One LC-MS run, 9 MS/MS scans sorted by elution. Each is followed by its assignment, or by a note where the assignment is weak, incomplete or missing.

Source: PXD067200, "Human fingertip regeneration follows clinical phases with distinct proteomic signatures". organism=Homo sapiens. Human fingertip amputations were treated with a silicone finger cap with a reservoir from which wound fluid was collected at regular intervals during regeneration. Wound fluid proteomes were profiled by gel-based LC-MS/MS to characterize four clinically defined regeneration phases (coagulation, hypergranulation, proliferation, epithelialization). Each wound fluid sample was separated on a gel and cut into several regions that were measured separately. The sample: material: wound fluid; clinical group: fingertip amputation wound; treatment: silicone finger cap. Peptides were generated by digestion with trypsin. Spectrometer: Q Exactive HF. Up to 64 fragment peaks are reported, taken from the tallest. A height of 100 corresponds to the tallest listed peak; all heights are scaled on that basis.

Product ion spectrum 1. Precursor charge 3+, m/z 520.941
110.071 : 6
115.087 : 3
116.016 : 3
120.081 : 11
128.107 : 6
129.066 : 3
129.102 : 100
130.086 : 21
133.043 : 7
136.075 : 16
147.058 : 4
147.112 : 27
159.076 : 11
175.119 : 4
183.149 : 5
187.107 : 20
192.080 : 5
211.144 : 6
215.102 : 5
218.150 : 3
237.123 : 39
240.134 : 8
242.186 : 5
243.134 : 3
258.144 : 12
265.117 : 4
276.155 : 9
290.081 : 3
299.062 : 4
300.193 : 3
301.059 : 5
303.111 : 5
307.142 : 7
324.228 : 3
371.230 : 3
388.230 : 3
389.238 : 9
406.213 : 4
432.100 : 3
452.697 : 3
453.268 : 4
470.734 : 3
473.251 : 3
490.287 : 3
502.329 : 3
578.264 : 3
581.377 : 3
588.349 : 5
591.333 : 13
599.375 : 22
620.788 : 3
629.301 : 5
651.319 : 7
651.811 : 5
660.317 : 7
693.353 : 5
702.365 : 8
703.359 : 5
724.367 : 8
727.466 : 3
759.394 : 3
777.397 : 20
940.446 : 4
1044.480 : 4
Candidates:
- LKEC[+57.0215]C[+57.0215]E[+14.0157]KPLLEK, 70%
- LKE[+14.0157]C[+57.0215]C[+57.0215]EKPLLEK, 15%
Ion assignments (first sequence):
| m/z | ion |
|---|---|
| 147.112 | y(1) |
| 276.155 | y(2) |
| 389.238 | y(3) |
| 502.329 | y(4) |
| 599.375 | y(5) |
| 300.193 | y(5)++ |
| 727.466 | y(6) |
| 660.317 | y(10)++ |
| 724.367 | y(11)++ |
| 242.186 | b(2) |
| 371.230 | b(3) |
| 129.102 | y(1)-H2O |
| 130.086 | y(1)-NH3 |
| 258.144 | y(2)-H2O |
| 651.319 | y(10)-H2O++ |
| 651.811 | y(10)-NH3++ |
| 324.228 | int. PLL |
| 453.268 | int. PLLE |
| 133.043 | Imm-C(cam) |

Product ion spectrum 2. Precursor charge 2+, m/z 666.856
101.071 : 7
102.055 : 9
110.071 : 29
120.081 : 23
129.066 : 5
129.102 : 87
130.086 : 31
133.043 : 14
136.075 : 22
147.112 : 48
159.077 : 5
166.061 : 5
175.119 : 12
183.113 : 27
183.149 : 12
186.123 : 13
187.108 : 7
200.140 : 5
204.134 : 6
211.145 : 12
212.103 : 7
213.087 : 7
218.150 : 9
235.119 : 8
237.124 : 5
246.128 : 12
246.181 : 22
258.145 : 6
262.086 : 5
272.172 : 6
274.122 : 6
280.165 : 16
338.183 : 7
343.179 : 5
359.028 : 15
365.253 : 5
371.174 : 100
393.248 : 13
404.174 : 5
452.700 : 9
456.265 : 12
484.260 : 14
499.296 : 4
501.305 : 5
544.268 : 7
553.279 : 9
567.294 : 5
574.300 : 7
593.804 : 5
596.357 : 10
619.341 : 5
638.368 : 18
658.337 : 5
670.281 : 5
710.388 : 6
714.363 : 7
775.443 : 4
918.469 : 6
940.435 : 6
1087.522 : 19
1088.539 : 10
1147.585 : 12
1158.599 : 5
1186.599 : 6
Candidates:
- GKWE[+57.0215]RPFEVK, 70%
Ion assignments:
| m/z | ion |
|---|---|
| 147.112 | y(1) |
| 246.181 | y(2) |
| 619.341 | y(5) |
| 775.443 | y(6) |
| 1147.585 | y(8) |
| 574.300 | y(8)++ |
| 186.123 | b(2) |
| 714.363 | b(5) |
| 1087.522 | b(8) |
| 544.268 | b(8)++ |
| 1186.599 | b(9) |
| 593.804 | b(9)++ |
| 129.102 | y(1)-H2O |
| 130.086 | y(1)-NH3 |
| 1158.599 | a(9) |
| 658.337 | precursor-NH3++ |
| 102.055 | Imm-E |
| 120.081 | Imm-F |

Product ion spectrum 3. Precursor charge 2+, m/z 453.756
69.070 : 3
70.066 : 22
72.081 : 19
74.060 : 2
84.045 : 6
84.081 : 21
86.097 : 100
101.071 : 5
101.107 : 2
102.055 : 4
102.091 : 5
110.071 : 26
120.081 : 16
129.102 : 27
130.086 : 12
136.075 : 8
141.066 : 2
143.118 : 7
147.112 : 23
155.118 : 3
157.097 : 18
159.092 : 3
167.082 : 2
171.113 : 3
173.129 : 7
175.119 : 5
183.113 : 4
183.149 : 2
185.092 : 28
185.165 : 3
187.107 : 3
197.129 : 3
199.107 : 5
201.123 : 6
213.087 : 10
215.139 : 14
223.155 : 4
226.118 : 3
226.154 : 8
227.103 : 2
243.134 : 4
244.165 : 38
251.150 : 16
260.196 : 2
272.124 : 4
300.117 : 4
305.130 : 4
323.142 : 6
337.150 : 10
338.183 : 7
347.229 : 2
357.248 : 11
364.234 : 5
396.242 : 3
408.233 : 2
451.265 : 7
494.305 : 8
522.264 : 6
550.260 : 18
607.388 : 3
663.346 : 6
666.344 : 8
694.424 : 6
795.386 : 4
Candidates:
- IHPDSLPK, 30%
- [+26.0157]-SLGEHLPK, 15%
Ion assignments (first sequence):
| m/z | ion |
|---|---|
| 147.112 | y(1) |
| 244.165 | y(2) |
| 357.248 | y(3) |
| 251.150 | b(2) |
| 550.260 | b(5) |
| 663.346 | b(6) |
| 129.102 | y(1)-H2O |
| 130.086 | y(1)-NH3 |
| 226.154 | y(2)-H2O |
| 223.155 | a(2) |
| 522.264 | a(5) |
| 173.129 | int. SL-CO |
| 183.113 | int. SL-H2O |
| 185.092 | int. PD-CO |
| 201.123 | int. SL |
| 213.087 | int. PD |
| 300.117 | int. PDS |
| 70.066 | Imm-P |
| 84.081 | Imm-K-NH3 |
| 86.097 | Imm-L/I |
| 101.107 | Imm-K |
| 110.071 | Imm-H |

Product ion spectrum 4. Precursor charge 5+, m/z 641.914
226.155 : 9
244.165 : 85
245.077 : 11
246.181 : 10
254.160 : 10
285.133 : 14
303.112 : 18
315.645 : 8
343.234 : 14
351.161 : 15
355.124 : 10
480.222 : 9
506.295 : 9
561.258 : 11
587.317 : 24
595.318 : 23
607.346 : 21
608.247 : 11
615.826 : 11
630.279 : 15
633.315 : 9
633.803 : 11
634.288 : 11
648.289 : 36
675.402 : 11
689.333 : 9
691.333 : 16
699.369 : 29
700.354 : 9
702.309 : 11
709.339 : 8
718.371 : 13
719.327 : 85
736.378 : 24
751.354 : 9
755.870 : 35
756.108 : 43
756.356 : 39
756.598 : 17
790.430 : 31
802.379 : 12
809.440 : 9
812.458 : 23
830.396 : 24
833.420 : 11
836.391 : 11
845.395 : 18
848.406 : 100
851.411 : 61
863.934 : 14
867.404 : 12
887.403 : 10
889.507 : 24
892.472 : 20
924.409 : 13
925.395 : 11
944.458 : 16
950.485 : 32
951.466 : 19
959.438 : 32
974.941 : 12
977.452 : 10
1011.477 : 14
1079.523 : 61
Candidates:
- GKWERPFEVKDTEE[+57.0215]EDFHVDQVTTVK, 10%
- GKWERPFEVKD[+57.0215]TEEEDFHVDQVTTVK, 5%
- GKWERPFEVKDTE[+57.0215]EEDFHVDQVTTVK, 5%
- GKWERPFEVKDTEEE[+57.0215]DFHVDQVTTVK, 5%
Ion assignments (first sequence):
| m/z | ion |
|---|---|
| 246.181 | y(2) |
| 675.402 | y(6) |
| 790.430 | y(7) |
| 889.507 | y(8) |
| 587.317 | y(10)++ |
| 709.339 | y(12)++ |
| 802.379 | y(13)++ |
| 974.941 | y(16)++ |
| 959.438 | b(15)++ |
| 700.354 | y(12)-H2O++ |
| 1079.523 | y(18)-H2O++ |
| 736.378 | b(6)-H2O |

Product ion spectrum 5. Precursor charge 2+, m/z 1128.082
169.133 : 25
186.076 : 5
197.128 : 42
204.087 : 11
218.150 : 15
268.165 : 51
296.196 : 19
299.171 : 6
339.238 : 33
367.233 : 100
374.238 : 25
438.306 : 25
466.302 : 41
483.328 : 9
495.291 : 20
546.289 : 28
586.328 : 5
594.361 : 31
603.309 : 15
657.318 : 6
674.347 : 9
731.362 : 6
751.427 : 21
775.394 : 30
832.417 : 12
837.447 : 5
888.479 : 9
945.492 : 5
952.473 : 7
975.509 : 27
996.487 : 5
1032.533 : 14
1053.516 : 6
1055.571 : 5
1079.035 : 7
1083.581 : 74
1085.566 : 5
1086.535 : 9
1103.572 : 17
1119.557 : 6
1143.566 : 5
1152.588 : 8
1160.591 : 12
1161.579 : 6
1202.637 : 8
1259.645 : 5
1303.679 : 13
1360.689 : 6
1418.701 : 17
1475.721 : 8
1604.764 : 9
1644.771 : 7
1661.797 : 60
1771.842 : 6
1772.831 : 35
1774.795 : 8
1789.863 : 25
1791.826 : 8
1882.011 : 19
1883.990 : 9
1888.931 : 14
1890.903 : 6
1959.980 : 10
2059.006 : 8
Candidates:
- VPVAVQGE[+57.0215]DTVQSLTQGDGVAK, 70%
Ion assignments:
| m/z | ion |
|---|---|
| 218.150 | y(2) |
| 374.238 | y(4) |
| 546.289 | y(6) |
| 674.347 | y(7) |
| 775.394 | y(8) |
| 888.479 | y(9) |
| 975.509 | y(10) |
| 1103.572 | y(11) |
| 1202.637 | y(12) |
| 1303.679 | y(13) |
| 1418.701 | y(14) |
| 1604.764 | y(15) |
| 1661.797 | y(16) |
| 1789.863 | y(17) |
| 1888.931 | y(18) |
| 197.128 | b(2) |
| 296.196 | b(3) |
| 367.233 | b(4) |
| 466.302 | b(5) |
| 594.361 | b(6) |
| 837.447 | b(8) |
| 952.473 | b(9) |
| 1053.516 | b(10) |
| 1152.588 | b(11) |
| 657.318 | y(7)-NH3 |
| 1085.566 | y(11)-H2O |
| 1086.535 | y(11)-NH3 |
| 1644.771 | y(16)-NH3 |
| 1771.842 | y(17)-H2O |
| 1772.831 | y(17)-NH3 |
| 169.133 | a(2) |
| 339.238 | a(4) |
| 438.306 | a(5) |
| 1119.557 | precursor-NH3++ |
| 268.165 | int. PVA |
| 299.171 | int. AVQ |
| 495.291 | int. PVAVQ |

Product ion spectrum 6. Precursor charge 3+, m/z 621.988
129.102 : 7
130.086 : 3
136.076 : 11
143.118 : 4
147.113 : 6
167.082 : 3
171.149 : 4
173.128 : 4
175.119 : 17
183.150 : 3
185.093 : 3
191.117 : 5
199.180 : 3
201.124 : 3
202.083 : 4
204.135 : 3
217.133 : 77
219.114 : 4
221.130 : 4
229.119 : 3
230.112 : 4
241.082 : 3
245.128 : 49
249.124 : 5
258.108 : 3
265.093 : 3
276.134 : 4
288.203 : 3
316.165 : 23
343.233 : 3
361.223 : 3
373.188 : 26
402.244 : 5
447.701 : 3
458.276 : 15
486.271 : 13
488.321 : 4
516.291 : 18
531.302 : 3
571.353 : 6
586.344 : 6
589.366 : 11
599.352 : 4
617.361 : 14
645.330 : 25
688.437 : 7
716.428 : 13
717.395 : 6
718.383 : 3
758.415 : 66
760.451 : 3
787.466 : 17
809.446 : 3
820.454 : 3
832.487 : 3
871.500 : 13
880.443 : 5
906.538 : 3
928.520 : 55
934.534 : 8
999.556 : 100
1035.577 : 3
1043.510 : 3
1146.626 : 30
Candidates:
- QEPSQGTTTFAVT[+27.9949]SILR, 35%
Ion assignments:
| m/z | ion |
|---|---|
| 175.119 | y(1) |
| 288.203 | y(2) |
| 488.321 | y(4) |
| 617.361 | y(5) |
| 716.428 | y(6) |
| 787.466 | y(7) |
| 934.534 | y(8) |
| 1035.577 | y(9) |
| 258.108 | b(2) |
| 599.352 | y(5)-H2O |
| 241.082 | b(2)-NH3 |
| 230.112 | a(2) |

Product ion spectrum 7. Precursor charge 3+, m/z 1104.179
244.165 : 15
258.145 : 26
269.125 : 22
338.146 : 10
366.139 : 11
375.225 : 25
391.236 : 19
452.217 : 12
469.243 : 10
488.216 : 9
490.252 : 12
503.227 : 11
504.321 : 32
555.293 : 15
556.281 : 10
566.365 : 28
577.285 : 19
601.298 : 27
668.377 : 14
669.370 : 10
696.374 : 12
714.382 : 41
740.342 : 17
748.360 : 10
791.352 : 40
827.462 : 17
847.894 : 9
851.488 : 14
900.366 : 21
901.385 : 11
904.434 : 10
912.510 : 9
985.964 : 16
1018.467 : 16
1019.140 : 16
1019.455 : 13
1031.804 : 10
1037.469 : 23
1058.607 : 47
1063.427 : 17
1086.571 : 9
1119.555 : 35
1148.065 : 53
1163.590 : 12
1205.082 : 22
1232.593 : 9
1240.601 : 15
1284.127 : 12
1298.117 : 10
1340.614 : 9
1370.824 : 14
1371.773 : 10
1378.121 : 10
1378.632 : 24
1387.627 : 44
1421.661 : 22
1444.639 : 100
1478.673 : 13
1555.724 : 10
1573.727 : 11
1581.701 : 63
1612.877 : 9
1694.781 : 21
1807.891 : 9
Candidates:
- SLGPNSC[+57.0215]S[+27.9949]ANGPGLYLIHGPNLYC[+57.0215]YSDVEK, 85%
Ion assignments:
| m/z | ion |
|---|---|
| 375.225 | y(3) |
| 490.252 | y(4) |
| 577.285 | y(5) |
| 740.342 | y(6) |
| 900.366 | y(7) |
| 1063.427 | y(8) |
| 1387.627 | y(11) |
| 1444.639 | y(12) |
| 1581.701 | y(13) |
| 791.352 | y(13)++ |
| 1694.781 | y(14) |
| 847.894 | y(14)++ |
| 1807.891 | y(15) |
| 904.434 | y(15)++ |
| 985.964 | y(16)++ |
| 1119.555 | y(19)++ |
| 1148.065 | y(20)++ |
| 1205.082 | y(21)++ |
| 1240.601 | y(22)++ |
| 1298.117 | y(23)++ |
| 1378.121 | y(24)++ |
| 1421.661 | y(25)++ |
| 1478.673 | y(26)++ |
| 1018.467 | y(27)+++ |
| 1555.724 | y(28)++ |
| 1037.469 | y(28)+++ |
| 258.145 | b(3) |
| 469.243 | b(5) |
| 556.281 | b(6) |
| 1340.614 | b(14) |
| 452.217 | b(5)-NH3 |
| 1573.727 | b(29)-H2O++ |
| 269.125 | int. GPN |
| 1378.632 | y(24)++ isotope |

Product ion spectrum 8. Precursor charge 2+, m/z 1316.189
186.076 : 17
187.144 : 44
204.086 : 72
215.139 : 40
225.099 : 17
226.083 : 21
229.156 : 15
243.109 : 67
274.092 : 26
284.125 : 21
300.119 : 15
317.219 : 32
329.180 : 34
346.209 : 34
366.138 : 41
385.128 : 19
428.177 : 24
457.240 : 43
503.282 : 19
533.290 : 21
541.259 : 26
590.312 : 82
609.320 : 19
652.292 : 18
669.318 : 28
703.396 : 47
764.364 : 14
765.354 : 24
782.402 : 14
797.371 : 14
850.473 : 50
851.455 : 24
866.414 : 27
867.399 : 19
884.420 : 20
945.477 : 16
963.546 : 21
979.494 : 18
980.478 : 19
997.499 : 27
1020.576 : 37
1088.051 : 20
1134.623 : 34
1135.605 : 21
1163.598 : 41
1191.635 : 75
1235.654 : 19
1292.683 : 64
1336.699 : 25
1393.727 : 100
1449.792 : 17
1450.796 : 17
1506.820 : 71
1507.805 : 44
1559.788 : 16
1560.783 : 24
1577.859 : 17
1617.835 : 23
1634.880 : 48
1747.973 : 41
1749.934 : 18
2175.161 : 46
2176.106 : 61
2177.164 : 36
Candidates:
- TLNQPDSQLQLTTGNGLFLSE[+57.0215]GLK, 75%
Ion assignments:
| m/z | ion |
|---|---|
| 317.219 | y(3) |
| 503.282 | y(4) |
| 590.312 | y(5) |
| 703.396 | y(6) |
| 850.473 | y(7) |
| 963.546 | y(8) |
| 1020.576 | y(9) |
| 1134.623 | y(10) |
| 1191.635 | y(11) |
| 1292.683 | y(12) |
| 1393.727 | y(13) |
| 1506.820 | y(14) |
| 1634.880 | y(15) |
| 1747.973 | y(16) |
| 2175.161 | y(20) |
| 1088.051 | y(20)++ |
| 215.139 | b(2) |
| 329.180 | b(3) |
| 457.240 | b(4) |
| 669.318 | b(6) |
| 884.420 | b(8) |
| 997.499 | b(9) |
| 1617.835 | y(15)-NH3 |
| 652.292 | b(6)-NH3 |
| 866.414 | b(8)-H2O |
| 867.399 | b(8)-NH3 |
| 979.494 | b(9)-H2O |
| 980.478 | b(9)-NH3 |
| 187.144 | a(2) |
| 243.109 | int. NQ |
| 300.119 | int. PDS |
| 428.177 | int. QPDS |
| 541.259 | int. PDSQL |

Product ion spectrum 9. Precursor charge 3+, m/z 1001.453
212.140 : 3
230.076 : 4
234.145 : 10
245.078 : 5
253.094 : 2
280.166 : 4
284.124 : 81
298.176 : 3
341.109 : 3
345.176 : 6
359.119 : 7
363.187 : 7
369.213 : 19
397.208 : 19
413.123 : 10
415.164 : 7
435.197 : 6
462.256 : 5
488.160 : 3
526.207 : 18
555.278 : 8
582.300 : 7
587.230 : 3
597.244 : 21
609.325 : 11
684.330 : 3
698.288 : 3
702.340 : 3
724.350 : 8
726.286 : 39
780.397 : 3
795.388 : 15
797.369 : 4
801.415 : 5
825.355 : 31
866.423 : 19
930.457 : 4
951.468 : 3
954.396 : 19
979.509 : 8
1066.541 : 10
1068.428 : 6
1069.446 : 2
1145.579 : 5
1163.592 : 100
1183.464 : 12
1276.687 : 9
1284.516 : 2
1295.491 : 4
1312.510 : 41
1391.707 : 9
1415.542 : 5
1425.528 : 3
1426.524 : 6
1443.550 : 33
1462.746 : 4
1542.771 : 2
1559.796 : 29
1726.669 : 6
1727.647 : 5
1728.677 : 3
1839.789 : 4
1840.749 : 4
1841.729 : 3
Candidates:
- [+27.9949]-SHC[+57.0215]IAEVENDEMPADLPSLAADFVESK, 55%
- S[+27.9949]HC[+57.0215]IAEVENDEMPADLPSLAADFVESK, 35%
Ion assignments (first sequence):
| m/z | ion |
|---|---|
| 234.145 | y(2) |
| 363.187 | y(3) |
| 462.256 | y(4) |
| 609.325 | y(5) |
| 724.350 | y(6) |
| 795.388 | y(7) |
| 866.423 | y(8) |
| 979.509 | y(9) |
| 1066.541 | y(10) |
| 1163.592 | y(11) |
| 582.300 | y(11)++ |
| 1276.687 | y(12) |
| 1391.707 | y(13) |
| 1462.746 | y(14) |
| 1559.796 | y(15) |
| 780.397 | y(15)++ |
| 253.094 | b(2) |
| 413.123 | b(3) |
| 526.207 | b(4) |
| 597.244 | b(5) |
| 726.286 | b(6) |
| 825.355 | b(7) |
| 954.396 | b(8) |
| 1183.464 | b(10) |
| 1312.510 | b(11) |
| 1443.550 | b(12) |
| 1726.669 | b(15) |
| 345.176 | y(3)-H2O |
| 1145.579 | y(11)-H2O |
| 1542.771 | y(15)-NH3 |
| 1295.491 | b(11)-NH3 |
| 1425.528 | b(12)-H2O |
| 1426.524 | b(12)-NH3 |
| 698.288 | a(6) |
| 1284.516 | a(11) |
| 230.076 | int. ND |
| 245.078 | int. DE |
| 280.166 | int. LPS-H2O |
| 284.124 | int. PAD |
| 298.176 | int. LPS |
| 341.109 | int. END-H2O |
| 359.119 | int. END |
| 369.213 | int. PSLA |
| 397.208 | int. PADL |
| 415.164 | int. MPAD |
| 488.160 | int. ENDE |
| 555.278 | int. PSLAAD |